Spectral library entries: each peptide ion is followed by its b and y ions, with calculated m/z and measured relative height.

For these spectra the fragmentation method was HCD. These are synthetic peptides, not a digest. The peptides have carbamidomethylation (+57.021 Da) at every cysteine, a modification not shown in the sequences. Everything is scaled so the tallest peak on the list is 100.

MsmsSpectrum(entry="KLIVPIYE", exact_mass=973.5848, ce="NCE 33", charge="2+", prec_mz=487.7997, peakList=[(148.060,70,"y1"),(242.186,5,"b2"),(276.199,4,"b5^2+"),(311.124,100,"y2"),(355.270,16,"b3"),(424.208,1,"y3"),(454.339,78,"b4"),(521.261,18,"y4"),(551.392,26,"b5"),(620.329,2,"y5"),(664.476,82,"b6"),(827.539,10,"b7")])

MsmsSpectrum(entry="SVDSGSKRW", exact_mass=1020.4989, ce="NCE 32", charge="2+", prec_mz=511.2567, peakList=[(187.108,28,"b2"),(302.135,11,"b3"),(360.693,13,"y6^2+"),(361.198,15,"y2"),(409.212,11,"b8^2+"),(418.206,39,"y7^2+"),(467.741,13,"y8^2+"),(633.347,20,"y5"),(720.379,39,"y6"),(835.406,100,"y7")])

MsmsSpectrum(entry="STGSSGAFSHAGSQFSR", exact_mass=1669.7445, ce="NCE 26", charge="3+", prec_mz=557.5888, peakList=[(189.087,16,"b2"),(333.140,2,"b4"),(445.217,2,"y8^2+"),(488.733,2,"y9^2+"),(562.268,4,"y10^2+"),(597.786,3,"y11^2+"),(626.297,14,"y12^2+"),(669.813,19,"y13^2+"),(681.331,4,"y6"),(713.329,14,"y14^2+"),(741.840,100,"y15^2+"),(752.369,4,"y7"),(792.363,2,"y16^2+"),(889.427,2,"y8"),(976.460,2,"y9")])

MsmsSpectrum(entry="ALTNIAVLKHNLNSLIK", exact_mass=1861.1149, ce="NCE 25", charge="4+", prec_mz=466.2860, peakList=[(147.113,6,"y1"),(185.128,26,"b2"),(187.144,3,"y3^2+"),(260.197,4,"y2"),(286.176,2,"b3"),(373.281,1,"y3"),(393.912,1,"y10^3+"),(400.219,9,"b4"),(426.935,2,"y11^3+"),(450.614,3,"y12^3+"),(460.313,4,"y4"),(469.775,9,"y8^2+"),(488.308,6,"y13^3+"),(513.303,6,"b5"),(526.323,11,"y14^3+"),(533.822,10,"y9^2+"),(560.005,100,"y15^3+"),(574.356,9,"y5"),(584.340,2,"b6"),(590.364,27,"y10^2+"),(597.700,14,"y16^3+"),(639.898,44,"y11^2+"),(675.417,97,"y12^2+"),(687.440,3,"y6"),(731.959,49,"y13^2+"),(788.980,13,"y14^2+"),(801.483,4,"y7"),(839.504,3,"y15^2+"),(938.542,8,"y8")])

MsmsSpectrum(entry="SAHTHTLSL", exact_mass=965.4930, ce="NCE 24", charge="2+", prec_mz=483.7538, peakList=[(110.071,5,"imm(H)"),(132.102,17,"y1"),(159.076,5,"b2"),(219.134,86,"y2"),(296.135,10,"b3"),(318.148,17,"b6^2+"),(332.218,7,"y3"),(374.690,50,"b7^2+"),(397.183,2,"b4"),(404.719,45,"y7^2+"),(418.206,100,"b8^2+"),(433.266,2,"y4"),(440.238,5,"y8^2+"),(534.242,12,"b5"),(635.290,24,"b6"),(671.372,10,"y6"),(748.374,52,"b7"),(808.431,10,"y7"),(835.406,17,"b8")])

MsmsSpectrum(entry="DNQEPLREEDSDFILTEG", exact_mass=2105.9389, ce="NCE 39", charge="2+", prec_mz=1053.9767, peakList=[(205.082,21,"y2"),(230.077,36,"b2"),(306.130,30,"y3"),(358.136,49,"b3"),(487.178,36,"b4"),(788.332,5,"b13^2+"),(853.416,18,"b7"),(982.459,10,"b8"),(996.452,6,"y9"),(1111.501,23,"b9"),(1226.528,51,"b10"),(1313.560,23,"b11"),(1428.587,100,"b12"),(1575.656,9,"b13")])

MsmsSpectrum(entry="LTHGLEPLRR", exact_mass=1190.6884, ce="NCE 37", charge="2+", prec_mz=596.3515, peakList=[(175.119,100,"y1"),(215.139,3,"b2"),(331.220,2,"y2"),(352.198,15,"b3"),(409.219,21,"b4"),(420.756,13,"y7^2+"),(489.286,81,"y8^2+"),(522.303,10,"b5"),(539.809,40,"y9^2+"),(541.357,39,"y4"),(651.346,19,"b6"),(670.399,7,"y5"),(783.484,7,"y6"),(840.505,34,"y7"),(861.483,3,"b8"),(977.564,3,"y8"),(1017.584,11,"b9")])